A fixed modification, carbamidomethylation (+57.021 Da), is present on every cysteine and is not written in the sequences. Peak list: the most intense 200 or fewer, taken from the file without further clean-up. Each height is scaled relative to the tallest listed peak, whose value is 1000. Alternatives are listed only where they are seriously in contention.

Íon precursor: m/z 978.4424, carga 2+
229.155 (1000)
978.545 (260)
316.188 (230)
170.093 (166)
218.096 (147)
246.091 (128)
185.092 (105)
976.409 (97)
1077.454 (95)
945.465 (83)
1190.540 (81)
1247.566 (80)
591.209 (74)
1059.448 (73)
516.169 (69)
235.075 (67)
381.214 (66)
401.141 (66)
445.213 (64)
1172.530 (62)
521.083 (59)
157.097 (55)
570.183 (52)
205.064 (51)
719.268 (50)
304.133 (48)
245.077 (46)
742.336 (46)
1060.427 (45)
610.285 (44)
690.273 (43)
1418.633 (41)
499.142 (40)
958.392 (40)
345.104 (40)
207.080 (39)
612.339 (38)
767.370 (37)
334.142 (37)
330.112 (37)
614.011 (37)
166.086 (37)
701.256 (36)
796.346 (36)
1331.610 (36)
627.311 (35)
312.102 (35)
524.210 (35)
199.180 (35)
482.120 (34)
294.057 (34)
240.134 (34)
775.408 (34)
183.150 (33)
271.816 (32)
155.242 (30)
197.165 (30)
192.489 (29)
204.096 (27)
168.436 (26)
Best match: NMTDEQKETLGM(+15.99)VM(+15.99)SPL - confident, 99%
PTMs: oxidation on M12 and oxidation on M14; Formula: C79H134N20O31S3; Error: +0.8 ppm; Share of listed intensity explained: 61%; Bond coverage: 9 of 16; Protein match: Very long-chain specific acyl-CoA dehydrogenase, mitochondrial (acdh-12, Q19057); Location: 62-78; Organism: Caenorhabditis elegans
Fragment assignments:
157.097 → int. SP-CO
185.092 → int. SP
205.064 → int. GM(+15.99)
207.080 → int. M(+15.99)S-CO
218.096 → a2
229.155 → y2
235.075 → int. M(+15.99)S
245.077 → int. DE
246.091 → b2
304.133 → int. GM(+15.99)V
316.188 → y3
330.112 → b3-NH3
334.142 → int. VM(+15.99)S
445.213 → y4-H2O
591.209 → b5
701.256 → b6-H2O
719.268 → b6
958.392 → b8-H2O
976.409 → b8
1059.448 → b9-H2O
1060.427 → b9-NH3
1077.454 → b9
1172.530 → b10-H2O
1190.540 → b10
1247.566 → b11

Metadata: The biological source of the sample is Caenorhabditis elegans. Cleaved with chymotrypsin.